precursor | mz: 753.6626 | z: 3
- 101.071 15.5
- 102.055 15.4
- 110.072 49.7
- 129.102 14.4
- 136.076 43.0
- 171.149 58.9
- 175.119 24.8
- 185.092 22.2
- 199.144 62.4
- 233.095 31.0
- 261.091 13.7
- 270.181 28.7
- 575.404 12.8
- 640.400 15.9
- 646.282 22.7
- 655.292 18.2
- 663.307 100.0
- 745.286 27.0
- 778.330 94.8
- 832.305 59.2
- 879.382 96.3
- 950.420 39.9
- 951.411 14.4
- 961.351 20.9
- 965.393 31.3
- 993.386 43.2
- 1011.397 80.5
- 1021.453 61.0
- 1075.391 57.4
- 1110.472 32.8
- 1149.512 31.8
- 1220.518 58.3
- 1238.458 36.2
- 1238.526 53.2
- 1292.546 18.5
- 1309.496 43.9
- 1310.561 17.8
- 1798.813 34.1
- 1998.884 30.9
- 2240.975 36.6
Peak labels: 175.119 -> y1 +R, 663.307 -> y6, 778.330 -> y7 +N[+0.9840], 879.382 -> y8 +T, 950.420 -> y9 +A, 1021.453 -> y10 +A, 1149.512 -> y11 +Q, 1798.813 -> y16, 1998.884 -> y18 +AE, 261.091 -> b2 +EM, 1011.397 -> b8, 1110.472 -> b9 +V, 1238.526 -> b10 +Q, 655.292 -> b11(2+) +A, 646.282 -> y6-NH3, 993.386 -> b8-H2O, 1220.518 -> b10-H2O, 1292.546 -> b11-NH3, 102.055 -> a1, 233.095 -> a2, 101.071 -> immonium Q, 110.072 -> immonium H
Proposed peptides:
#1 EMAEHFEHVQAATN[+0.9840]GSENTR	0.99
Share of listed intensity explained: 62%
Cleavages seen: 10 of 19
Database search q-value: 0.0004
Organism: Trypanosoma brucei
Neutral mass: 2257.966 Da
Stretches of unproven order: E1-M2, A3-E4, H5-H8, G15-T19

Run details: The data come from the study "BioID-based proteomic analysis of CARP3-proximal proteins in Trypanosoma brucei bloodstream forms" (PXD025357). The analysed material came from Trypanosoma brucei. The sample: material: cells; time: bloodstream form. Digest: trypsin. Analysis was carried out on Q Exactive. The peak lists were processed by MaxQuant, which moves fragments of known charge to their 1+ m/z.